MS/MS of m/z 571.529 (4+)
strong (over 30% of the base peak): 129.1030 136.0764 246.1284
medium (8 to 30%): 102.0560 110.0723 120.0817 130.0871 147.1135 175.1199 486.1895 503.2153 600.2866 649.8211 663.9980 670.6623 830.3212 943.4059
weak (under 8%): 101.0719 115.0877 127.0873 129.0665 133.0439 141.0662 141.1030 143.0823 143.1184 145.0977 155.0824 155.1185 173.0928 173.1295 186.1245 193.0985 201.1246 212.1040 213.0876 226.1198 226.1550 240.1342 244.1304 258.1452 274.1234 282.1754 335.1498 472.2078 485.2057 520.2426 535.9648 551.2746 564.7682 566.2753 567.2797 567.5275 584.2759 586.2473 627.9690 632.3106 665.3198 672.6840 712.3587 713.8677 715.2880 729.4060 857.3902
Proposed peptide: C(+57.02)IKPNEDKVAGKLDENHC(+57.02)R (0.99)
Mods: carbamidomethylation on C1 and carbamidomethylation on C18; Molecular formula: C93H155N31O32S2; Intensity explained: 34%; Bonds covered: 13 of 18; Protein: Unconventional myosin-Ig (MYO1G, B0I1T2); Species: Homo sapiens; Stretches of unproven order: C1-I2, P4-D7, G11-K12
Fragment assignments: 175.1199 -> y1; 335.1498 -> y2; 472.2078 -> y3; 586.2473 -> y4; 715.2880 -> y5; 830.3212 -> y6; 943.4059 -> y7; 564.7682 -> y9²⁺; 600.2866 -> y10²⁺; 649.8211 -> y11²⁺; 713.8677 -> y12²⁺; 627.9690 -> y16³⁺; 670.6623 -> y17³⁺; 274.1234 -> b2; 857.3902 -> b7; 193.0985 -> b3-NH3²⁺; 133.0439 -> a1; 246.1284 -> a2; 567.2797 -> p-NH3⁴⁺; 102.0560 -> imm E; 110.0723 -> imm H; 567.5275 -> p-NH3⁴⁺ 13C

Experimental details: Species sampled: Homo sapiens. Protease used: trypsin. Ion dissociation was performed by HCD.